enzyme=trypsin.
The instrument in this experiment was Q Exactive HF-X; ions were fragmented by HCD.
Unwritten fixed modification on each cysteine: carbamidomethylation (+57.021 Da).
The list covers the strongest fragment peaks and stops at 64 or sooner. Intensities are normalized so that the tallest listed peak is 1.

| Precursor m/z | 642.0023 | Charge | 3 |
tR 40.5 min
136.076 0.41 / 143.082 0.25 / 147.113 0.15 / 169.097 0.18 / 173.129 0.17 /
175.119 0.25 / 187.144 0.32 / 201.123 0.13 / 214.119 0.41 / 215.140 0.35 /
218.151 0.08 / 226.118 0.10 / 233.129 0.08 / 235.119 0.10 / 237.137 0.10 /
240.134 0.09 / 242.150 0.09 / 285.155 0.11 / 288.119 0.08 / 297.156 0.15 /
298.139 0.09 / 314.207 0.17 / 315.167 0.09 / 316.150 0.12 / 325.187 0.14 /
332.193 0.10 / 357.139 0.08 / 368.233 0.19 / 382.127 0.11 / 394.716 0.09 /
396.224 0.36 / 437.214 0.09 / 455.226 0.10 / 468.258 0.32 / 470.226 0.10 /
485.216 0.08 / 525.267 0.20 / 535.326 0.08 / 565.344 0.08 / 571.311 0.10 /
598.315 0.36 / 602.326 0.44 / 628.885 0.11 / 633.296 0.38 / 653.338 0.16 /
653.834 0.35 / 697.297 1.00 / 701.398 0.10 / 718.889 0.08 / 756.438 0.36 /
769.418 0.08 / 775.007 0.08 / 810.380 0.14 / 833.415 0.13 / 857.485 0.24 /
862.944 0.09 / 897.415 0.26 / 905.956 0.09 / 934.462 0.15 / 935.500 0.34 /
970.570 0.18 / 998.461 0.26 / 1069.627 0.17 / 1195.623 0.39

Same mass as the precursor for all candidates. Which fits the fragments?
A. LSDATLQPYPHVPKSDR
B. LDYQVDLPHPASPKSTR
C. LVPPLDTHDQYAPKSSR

Pick A, LSDATLQPYPHVPKSDR.

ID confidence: 99%
Ion assignments: {"y1": 175.119, "y5": 602.326, "y6": 701.398, "y8": 935.500, "y8^2": 468.258, "y10": 1195.623, "y10^2": 598.315, "y12^2": 718.889, "y13^2": 769.418, "y16^2": 905.956, "b2": 201.123, "b3": 316.150, "y11-17^2": 653.834, "b3-18": 298.139, "b5-18": 470.226, "a2": 173.129, "DAT internal": 288.119, "immonium Y": 136.076}
Probably co-isolated: AAAATSIPDM[+15.9949]YR [z=2] - b2 143.082, b3 214.119, b4 285.155, y3 485.216, y5 697.297, y6 810.380, y7 897.415, y8 998.461